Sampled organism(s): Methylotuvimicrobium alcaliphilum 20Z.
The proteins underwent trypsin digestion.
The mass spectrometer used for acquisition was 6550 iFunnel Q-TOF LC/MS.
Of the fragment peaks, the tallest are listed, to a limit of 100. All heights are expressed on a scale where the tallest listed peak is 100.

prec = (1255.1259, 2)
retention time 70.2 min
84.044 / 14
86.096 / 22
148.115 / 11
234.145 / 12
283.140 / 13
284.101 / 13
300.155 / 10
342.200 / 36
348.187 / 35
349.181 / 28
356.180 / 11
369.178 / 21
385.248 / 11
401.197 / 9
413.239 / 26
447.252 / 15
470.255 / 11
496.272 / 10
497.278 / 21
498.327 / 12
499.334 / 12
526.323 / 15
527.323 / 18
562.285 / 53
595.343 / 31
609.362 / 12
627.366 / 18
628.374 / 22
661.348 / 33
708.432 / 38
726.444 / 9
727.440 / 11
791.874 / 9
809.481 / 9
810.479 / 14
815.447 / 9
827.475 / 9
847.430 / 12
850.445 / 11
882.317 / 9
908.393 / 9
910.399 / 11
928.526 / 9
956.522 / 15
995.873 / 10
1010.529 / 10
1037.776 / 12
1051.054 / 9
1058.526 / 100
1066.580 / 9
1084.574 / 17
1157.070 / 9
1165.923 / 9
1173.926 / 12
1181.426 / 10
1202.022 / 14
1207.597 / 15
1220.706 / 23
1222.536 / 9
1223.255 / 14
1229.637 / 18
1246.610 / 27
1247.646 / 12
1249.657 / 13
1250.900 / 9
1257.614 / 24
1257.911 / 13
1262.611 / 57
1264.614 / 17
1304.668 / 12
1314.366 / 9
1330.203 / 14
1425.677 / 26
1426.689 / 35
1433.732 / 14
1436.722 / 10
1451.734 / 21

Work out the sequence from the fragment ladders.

The neutral mass is 2508.237 Da for the 2+ precursor at m/z 1255.1259.

y series, C-terminal residue first, counted from water plus a proton (19.018):
y2 234.145: +215.127 = maybe K + S; order not shown
y3 348.187: +114.042 = N
y4 447.252: +99.065 = V
y5 562.285: +115.033 = D
y6 661.348: +99.063 = V
y7 847.430: +186.082 = W
y9 1058.526: +211.096 = maybe N + P; order not shown
y11 1262.611: +204.085 = maybe F + G; order not shown
y12 1425.677: +163.066 = Y
Final y -> MH+: 1083.57 = an unresolved gap

b series read N-terminus first; origin at a proton (1.007):
b? 342.200: +341.193 = an unresolved gap
b? 413.239: +71.039 = A
b? 526.323: +113.084 = L/I
b? 627.366: +101.043 = T
b? 726.444: +99.078 = V
b? 827.475: +101.031 = T
b? 956.522: +129.047 = E
b? 1084.574: +128.052 = Q
b? 1247.646: +163.072 = Y
b? 1304.668: +57.022 = G
b? 1451.734: +147.066 = F

That gives {341.193}ALTVTEQYGF{211.096}WVDVN{215.127}; these steps do not settle the rest. I and L are not distinguished.

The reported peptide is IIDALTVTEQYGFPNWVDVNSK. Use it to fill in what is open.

Gap 341.193 -> IID (341.195)
Gap 211.096 -> PN (211.096)
Gap 215.127 -> SK (215.127)
The whole peptide comes to 2508.254 Da, against 2508.237 measured.

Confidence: 99%
Peaks accounted for: y2 at 234.145 | y3 at 348.187 | y4 at 447.252 | y5 at 562.285 | y6 at 661.348 | y7 at 847.430 | y9 at 1058.526 | y11 at 1262.611 | y12 at 1425.677 | b3 at 342.200 | b4 at 413.239 | b5 at 526.323 | b6 at 627.366 | b7 at 726.444 | b8 at 827.475 | b9 at 956.522 | b10 at 1084.574 | b11 at 1247.646 | b12 at 1304.668 | b13 at 1451.734 | b6-H2O at 609.362 | b7-H2O at 708.432 | b8-H2O at 809.481 | b10-H2O at 1066.580 | b11-H2O at 1229.637 | b13-H2O at 1433.732 | a5 at 498.327 | a9 at 928.526 | precursor-NH3++ at 1246.610 | internal-IDA at 300.155 | imm E-H2O at 84.044 | imm L/I at 86.096 | y12 isotope at 1426.689